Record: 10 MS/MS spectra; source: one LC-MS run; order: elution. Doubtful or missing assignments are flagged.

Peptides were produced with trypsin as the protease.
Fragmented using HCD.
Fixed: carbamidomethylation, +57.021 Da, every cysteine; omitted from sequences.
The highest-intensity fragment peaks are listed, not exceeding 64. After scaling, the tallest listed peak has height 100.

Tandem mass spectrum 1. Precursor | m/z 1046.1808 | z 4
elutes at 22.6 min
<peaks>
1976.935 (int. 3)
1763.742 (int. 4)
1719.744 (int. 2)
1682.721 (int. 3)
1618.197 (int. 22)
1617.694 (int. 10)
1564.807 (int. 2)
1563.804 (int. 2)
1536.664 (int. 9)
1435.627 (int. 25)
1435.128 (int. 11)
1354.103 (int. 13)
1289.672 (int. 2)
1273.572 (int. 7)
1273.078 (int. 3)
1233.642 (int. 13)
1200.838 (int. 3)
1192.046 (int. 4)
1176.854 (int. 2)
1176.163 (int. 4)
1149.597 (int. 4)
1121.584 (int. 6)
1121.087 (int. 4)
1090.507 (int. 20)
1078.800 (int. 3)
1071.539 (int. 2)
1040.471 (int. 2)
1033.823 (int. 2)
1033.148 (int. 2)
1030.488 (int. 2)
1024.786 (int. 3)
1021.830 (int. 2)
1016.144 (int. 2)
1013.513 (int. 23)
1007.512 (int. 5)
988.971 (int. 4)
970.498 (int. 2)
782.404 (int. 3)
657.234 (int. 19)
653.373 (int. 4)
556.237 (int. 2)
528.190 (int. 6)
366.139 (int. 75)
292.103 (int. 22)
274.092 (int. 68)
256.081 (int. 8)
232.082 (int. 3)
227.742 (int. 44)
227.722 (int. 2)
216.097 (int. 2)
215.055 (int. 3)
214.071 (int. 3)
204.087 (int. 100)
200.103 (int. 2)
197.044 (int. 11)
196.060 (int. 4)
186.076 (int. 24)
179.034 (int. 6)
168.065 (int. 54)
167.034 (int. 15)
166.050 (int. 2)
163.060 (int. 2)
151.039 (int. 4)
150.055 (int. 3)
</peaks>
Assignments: y6 (653.373), y9 +TTD (970.498), y10 +T (1071.539), b2 +AQ (200.103), oxonium HexNAc-2H2O (168.065), oxonium HexNAc-H2O (186.076), oxonium HexNAc (204.087), oxonium NeuAc-H2O (274.092), oxonium NeuAc (292.103), oxonium HexHexNAc (366.139), oxonium Hex2HexNAc (528.190), oxonium HexHexNAcNeuAc (657.234), Y0^2 (988.971), Y1^2 (1090.507), Y2^2 (1192.046), Y3^2 (1273.078), Y4^2 (1354.103), Y5^2 (1435.128), Y0 (1976.935), internal-TN (216.097), Y3^2 isotope (1273.572), Y5^2 isotope (1435.627)
Best candidate: AQEAGYTN[Glycan:HexNAc4Hex5NeuAc2]ATTTDQHGLAK
Certainty: good, 90%
Cleavages seen: 4 of 18

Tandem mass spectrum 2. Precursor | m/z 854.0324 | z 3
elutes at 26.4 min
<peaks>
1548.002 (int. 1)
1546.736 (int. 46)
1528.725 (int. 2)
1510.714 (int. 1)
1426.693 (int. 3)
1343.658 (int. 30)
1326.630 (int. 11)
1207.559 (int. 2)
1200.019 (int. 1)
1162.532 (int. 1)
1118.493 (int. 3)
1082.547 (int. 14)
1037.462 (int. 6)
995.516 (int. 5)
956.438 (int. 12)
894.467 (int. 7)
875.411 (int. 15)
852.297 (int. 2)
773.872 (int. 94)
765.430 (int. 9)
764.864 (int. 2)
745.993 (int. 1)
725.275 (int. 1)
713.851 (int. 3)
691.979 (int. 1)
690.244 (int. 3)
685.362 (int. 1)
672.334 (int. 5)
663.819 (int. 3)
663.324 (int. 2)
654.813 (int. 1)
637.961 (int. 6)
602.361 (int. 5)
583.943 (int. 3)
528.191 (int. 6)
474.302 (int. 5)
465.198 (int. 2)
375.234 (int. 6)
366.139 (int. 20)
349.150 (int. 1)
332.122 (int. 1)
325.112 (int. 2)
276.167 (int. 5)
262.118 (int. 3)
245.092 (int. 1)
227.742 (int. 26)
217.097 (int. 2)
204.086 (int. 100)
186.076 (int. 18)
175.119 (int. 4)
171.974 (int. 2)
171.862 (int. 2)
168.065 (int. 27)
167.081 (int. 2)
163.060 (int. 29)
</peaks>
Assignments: y1 +R (175.119), y2 +T (276.167), y3 +V (375.234), y4 +V (474.302), y5 +Q (602.361), y6 +Y (765.430), y7 +E (894.467), y8 +T (995.516), y9 +S (1082.547), b2 +FN (262.118), b3 +S (349.150), b2-NH3 (245.092), b3-NH3 (332.122), b6-NH3 (725.275), oxonium HexNAc-2H2O (168.065), oxonium HexNAc-H2O (186.076), oxonium HexNAc (204.086), oxonium HexHexNAc (366.139), oxonium Hex2HexNAc (528.191), Y2^3 (583.943), Y3^3 (637.961), Y0^2 (672.334), Y4^3 (691.979), Y5^3 (745.993), Y1^2 (773.872), Y2^2 (875.411), Y3^2 (956.438), Y4^2 (1037.462), Y5^2 (1118.493), Y0 (1343.658), Y1 (1546.736)
Best candidate: FN[Glycan:HexNAc2Hex5]STEYQVVTR
Certainty: good, 90%
Cleavages seen: 9 of 10

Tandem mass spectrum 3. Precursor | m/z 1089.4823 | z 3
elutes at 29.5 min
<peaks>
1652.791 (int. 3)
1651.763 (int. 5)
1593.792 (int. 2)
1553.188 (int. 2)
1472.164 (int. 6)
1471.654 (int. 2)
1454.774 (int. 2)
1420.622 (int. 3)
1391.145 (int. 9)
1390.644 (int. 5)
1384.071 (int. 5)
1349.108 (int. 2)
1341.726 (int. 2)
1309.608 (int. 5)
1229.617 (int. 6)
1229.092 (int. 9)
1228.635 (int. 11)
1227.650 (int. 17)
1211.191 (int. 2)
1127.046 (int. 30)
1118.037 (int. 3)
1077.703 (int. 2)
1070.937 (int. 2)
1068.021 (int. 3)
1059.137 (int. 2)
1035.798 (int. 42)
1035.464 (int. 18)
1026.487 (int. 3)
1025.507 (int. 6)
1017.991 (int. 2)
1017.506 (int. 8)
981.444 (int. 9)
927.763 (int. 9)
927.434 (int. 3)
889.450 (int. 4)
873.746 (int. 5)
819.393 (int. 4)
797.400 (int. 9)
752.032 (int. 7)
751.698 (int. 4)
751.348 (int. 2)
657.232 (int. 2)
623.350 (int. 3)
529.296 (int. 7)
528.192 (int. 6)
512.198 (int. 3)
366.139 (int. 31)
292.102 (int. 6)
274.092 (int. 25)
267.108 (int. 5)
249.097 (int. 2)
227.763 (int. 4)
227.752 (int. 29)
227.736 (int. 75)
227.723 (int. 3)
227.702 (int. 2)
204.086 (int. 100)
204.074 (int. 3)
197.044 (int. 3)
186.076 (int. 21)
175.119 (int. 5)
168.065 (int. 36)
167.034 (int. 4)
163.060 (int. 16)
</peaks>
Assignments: y1 +R (175.119), y5 (623.350), y7 +HE (889.450), y8 +Q (1017.506), y10 +PI (1227.650), y12 +NL (1454.774), b2 +HE (267.108), b2-H2O (249.097), oxonium HexNAc-2H2O (168.065), oxonium HexNAc-H2O (186.076), oxonium HexNAc (204.086), oxonium HexHexNAc (366.139), oxonium Hex2HexNAc (528.192), Y1^3 (751.698), Y2^3 (819.393), Y4^3 (927.434), Y5^3 (981.444), Y0^2 (1025.507), Y1^2 (1127.046), Y3^2 (1309.608), Y4^2 (1390.644), Y5^2 (1471.654), Y1^3 isotope (752.032), Y4^3 isotope (927.763), Y4^2 isotope (1391.145), Y5^2 isotope (1472.164)
Best candidate: HENNTNLPIQHEFSLTR plus an N-glycan near 1216 Da; its composition is open
Certainty: good, 90%

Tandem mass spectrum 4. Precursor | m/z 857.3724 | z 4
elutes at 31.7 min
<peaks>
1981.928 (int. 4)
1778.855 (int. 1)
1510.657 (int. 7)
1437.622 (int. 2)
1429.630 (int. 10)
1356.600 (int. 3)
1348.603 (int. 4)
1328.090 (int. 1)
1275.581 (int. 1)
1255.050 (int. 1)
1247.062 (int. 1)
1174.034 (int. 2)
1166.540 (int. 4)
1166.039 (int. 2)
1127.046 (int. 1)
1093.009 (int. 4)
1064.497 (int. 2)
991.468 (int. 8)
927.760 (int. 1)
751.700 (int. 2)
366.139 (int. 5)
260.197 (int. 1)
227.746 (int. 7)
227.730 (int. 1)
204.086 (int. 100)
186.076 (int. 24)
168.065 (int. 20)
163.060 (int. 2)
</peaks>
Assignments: no assignments
Best candidate: not identified

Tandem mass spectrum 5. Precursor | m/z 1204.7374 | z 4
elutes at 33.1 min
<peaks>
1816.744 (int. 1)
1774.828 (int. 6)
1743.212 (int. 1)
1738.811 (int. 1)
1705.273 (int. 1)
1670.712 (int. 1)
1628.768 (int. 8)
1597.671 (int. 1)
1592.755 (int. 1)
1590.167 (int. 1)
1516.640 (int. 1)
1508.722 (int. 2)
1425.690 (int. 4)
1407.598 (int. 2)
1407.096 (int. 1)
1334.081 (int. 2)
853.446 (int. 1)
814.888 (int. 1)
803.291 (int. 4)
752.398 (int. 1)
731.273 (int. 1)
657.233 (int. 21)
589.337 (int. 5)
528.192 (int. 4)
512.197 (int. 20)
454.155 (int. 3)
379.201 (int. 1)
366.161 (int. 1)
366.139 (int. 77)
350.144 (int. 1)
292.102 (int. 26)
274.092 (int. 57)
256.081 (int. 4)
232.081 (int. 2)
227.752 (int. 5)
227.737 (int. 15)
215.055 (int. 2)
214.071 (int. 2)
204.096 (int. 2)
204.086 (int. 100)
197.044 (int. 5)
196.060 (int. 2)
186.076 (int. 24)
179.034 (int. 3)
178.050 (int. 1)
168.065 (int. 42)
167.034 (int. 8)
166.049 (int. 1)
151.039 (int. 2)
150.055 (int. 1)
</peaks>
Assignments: y3 +TMK (379.201), y5 +PL (589.337), y6 +Y (752.398), y7 +T (853.446), oxonium HexNAc-2H2O (168.065), oxonium HexNAc-H2O (186.076), oxonium HexNAc (204.086), oxonium NeuAc-H2O (274.092), oxonium NeuAc (292.102), oxonium HexHexNAc (366.139), oxonium HexHexNAcFuc (512.197), oxonium Hex2HexNAc (528.192), oxonium HexHexNAcNeuAc (657.233), Y1^2 (814.888), Y0 (1425.690), Y1 (1628.768), Y1+Fuc (1774.828)
Best candidate: NESLETYPLTMK, glycosylated (about 3389 Da of glycan, composition uncertain), taking the precursor as the M+1 isotope peak
Certainty: good, 90%

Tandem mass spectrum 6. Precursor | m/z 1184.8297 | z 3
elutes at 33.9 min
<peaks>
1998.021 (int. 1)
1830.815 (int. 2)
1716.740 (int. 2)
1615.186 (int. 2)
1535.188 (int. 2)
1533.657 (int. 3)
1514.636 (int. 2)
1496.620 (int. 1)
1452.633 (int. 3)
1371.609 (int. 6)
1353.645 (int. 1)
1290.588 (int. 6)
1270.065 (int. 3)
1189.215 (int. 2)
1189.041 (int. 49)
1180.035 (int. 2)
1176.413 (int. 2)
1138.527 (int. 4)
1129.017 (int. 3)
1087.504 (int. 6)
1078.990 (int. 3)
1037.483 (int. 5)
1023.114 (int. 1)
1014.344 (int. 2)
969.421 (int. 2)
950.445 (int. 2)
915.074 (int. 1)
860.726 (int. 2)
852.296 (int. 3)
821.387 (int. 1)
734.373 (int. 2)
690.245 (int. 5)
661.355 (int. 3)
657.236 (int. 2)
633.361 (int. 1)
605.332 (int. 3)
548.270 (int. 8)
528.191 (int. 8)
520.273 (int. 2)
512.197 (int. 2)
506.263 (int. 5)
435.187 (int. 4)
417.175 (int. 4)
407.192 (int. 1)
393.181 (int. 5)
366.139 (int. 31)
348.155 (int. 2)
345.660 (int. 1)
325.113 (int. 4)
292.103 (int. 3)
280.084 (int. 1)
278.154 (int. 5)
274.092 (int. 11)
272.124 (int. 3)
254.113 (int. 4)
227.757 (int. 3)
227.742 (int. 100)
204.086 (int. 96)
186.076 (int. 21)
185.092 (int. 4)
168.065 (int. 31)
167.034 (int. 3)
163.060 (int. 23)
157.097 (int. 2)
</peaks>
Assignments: y2 +MK (278.154), y3 +D (393.181), y4 +L (506.263), y5 +V (605.332), y6 +E (734.373), y8 +SE (950.445), y9 +S (1037.483), y10 +T (1138.527), b2 +SP (185.092), b3 +S (272.124), b4 +Y (435.187), b5 +I (548.270), b6 +I (661.355), b7 +C (821.387), y13-NH3 (1496.620), b3-H2O (254.113), b4-H2O (417.175), a2 (157.097), a4 (407.192), a5 (520.273), a6 (633.361), oxonium HexNAc-2H2O (168.065), oxonium HexNAc-H2O (186.076), oxonium HexNAc (204.086), oxonium HexHexNAc (366.139), oxonium Hex2HexNAc (528.191), Y2^3 (860.726), Y0^2 (1087.504), Y1^2 (1189.041), Y2^2 (1290.588), Y3^2 (1371.609), Y4^2 (1452.633), Y5^2 (1533.657), internal-PSY (348.155)
Best candidate: SPSYIICNTTSSEEVLDMK, glycosylated (about 1378 Da of glycan, composition uncertain)
Certainty: good, 90%

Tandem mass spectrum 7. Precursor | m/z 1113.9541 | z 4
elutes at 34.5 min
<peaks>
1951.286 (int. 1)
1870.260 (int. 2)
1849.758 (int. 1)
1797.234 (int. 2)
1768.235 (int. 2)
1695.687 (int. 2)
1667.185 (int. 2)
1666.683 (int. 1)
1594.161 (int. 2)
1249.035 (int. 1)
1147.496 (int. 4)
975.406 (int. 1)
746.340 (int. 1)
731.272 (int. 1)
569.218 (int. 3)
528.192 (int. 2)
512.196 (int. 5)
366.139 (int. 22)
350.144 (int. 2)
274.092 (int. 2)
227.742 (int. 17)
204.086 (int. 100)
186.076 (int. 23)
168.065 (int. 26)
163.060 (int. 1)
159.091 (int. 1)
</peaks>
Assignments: no assignments
Best candidate: unidentified

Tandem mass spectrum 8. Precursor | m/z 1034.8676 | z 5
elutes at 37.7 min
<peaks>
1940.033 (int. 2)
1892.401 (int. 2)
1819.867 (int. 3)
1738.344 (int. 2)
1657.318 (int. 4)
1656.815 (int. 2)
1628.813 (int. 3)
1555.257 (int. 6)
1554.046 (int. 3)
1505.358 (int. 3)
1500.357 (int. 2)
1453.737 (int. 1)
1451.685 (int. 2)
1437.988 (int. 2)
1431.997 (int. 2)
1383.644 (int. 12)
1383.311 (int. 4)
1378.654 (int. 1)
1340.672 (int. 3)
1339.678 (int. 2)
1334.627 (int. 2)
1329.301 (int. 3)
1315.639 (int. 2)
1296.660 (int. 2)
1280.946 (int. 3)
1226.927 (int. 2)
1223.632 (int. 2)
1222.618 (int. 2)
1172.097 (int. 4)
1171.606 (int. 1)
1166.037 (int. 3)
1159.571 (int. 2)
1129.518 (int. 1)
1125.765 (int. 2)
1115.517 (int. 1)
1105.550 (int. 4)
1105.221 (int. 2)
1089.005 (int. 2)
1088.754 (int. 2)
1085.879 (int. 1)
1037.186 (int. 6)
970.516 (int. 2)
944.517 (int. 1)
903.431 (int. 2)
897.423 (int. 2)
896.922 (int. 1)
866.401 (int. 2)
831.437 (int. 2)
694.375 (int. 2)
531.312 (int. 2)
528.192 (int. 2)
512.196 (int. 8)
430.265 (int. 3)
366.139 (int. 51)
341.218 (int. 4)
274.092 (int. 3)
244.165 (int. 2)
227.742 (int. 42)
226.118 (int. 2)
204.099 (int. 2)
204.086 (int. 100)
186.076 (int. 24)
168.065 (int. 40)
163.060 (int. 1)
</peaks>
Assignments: y4 (430.265), y5 +T (531.312), y6 +Y (694.375), y7 +H (831.437), y8 +I (944.517), y17 (1940.033), y17^2 (970.516), b8 (866.401), oxonium HexNAc-2H2O (168.065), oxonium HexNAc-H2O (186.076), oxonium HexNAc (204.086), oxonium HexHexNAc (366.139), oxonium HexHexNAcFuc (512.196), oxonium Hex2HexNAc (528.192), Y1^3 (1037.186), Y1+Fuc^3 (1085.879), Y0^2 (1453.737), Y2^2 (1656.815), internal-PQ (226.118), internal-QVL (341.218), Y2^2 isotope (1657.318)
Best candidate: VDHESLNATPQVAMQVLEIHYTPSVK with an N-glycan of about 2264 Da, composition not settled
Certainty: good, 90%

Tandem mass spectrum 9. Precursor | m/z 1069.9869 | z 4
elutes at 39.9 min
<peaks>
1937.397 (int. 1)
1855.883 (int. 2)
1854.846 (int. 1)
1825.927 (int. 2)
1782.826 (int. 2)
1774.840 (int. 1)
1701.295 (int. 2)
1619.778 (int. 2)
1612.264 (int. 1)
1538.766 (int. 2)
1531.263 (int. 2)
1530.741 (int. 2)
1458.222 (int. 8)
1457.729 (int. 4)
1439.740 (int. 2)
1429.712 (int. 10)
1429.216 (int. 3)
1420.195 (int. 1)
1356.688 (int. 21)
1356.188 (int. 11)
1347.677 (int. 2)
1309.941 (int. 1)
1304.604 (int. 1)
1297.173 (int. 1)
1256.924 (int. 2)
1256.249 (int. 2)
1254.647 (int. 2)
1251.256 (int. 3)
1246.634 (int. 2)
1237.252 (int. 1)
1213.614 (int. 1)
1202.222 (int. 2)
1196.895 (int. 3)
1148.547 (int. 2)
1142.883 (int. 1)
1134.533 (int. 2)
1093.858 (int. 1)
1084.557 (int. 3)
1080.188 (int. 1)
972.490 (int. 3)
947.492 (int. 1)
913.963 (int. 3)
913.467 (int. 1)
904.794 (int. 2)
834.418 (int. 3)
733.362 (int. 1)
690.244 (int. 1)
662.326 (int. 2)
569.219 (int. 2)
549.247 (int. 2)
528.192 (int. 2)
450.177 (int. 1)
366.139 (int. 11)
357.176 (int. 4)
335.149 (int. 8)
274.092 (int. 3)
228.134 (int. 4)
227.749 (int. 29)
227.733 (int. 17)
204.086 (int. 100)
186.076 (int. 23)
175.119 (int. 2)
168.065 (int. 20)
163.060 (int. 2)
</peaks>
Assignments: y1 +R (175.119), y2 +C (335.149), y3 +D (450.177), y4 +V (549.247), y5 +L (662.326), y6 +A (733.362), y7 +T (834.418), y8 +L (947.492), y9 +H (1084.557), y12 +NLQ (1439.740), y16 (1825.927), y16^2 (913.467), b2 +VQ (228.134), b3 +E (357.176), oxonium HexNAc-2H2O (168.065), oxonium HexNAc-H2O (186.076), oxonium HexNAc (204.086), oxonium HexHexNAc (366.139), oxonium Hex2HexNAc (528.192), Y4^3 (1080.188), Y0^2 (1254.647), Y1^2 (1356.188), Y1+Fuc^2 (1429.216), Y2^2 (1457.729), Y2+Fuc^2 (1530.741), Y3^2 (1538.766), Y4^2 (1619.778), y16^2 isotope (913.963), Y1^2 isotope (1356.688), Y1+Fuc^2 isotope (1429.712), Y2^2 isotope (1458.222)
Best candidate: VQEVLN[Glycan:HexNAc4Hex5Fuc1]GTEVNLQHLTALVDCR
Certainty: good, 90%
Cleavages seen: 13 of 21

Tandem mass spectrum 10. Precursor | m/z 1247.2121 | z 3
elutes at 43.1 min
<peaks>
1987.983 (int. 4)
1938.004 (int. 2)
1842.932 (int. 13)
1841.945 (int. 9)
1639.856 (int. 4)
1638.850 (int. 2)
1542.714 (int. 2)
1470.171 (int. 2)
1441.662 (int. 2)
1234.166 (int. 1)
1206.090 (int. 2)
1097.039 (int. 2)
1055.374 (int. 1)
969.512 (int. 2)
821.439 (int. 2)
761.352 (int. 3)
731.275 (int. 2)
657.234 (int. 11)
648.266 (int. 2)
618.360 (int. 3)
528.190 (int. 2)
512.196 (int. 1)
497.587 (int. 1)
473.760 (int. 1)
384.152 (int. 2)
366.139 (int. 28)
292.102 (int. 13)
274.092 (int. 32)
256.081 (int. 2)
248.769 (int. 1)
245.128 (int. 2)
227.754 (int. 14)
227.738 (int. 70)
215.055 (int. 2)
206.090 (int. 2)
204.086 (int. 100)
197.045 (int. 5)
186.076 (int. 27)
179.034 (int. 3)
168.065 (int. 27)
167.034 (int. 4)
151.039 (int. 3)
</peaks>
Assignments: y5 (618.360), b6 (648.266), b7 +L (761.352), oxonium HexNAc-2H2O (168.065), oxonium HexNAc-H2O (186.076), oxonium HexNAc (204.086), oxonium NeuAc-H2O (274.092), oxonium NeuAc (292.102), oxonium HexHexNAc (366.139), oxonium HexHexNAcFuc (512.196), oxonium Hex2HexNAc (528.190), oxonium HexHexNAcNeuAc (657.234), Y0 (1638.850), Y1 (1841.945), Y1+Fuc (1987.983), internal-FP (245.128), Y0 isotope (1639.856)
Best candidate: MTQESALIFPFLN[Glycan:HexNAc5Hex4Fuc1NeuAc1]K
Certainty: good, 90%
Cleavages seen: 3 of 13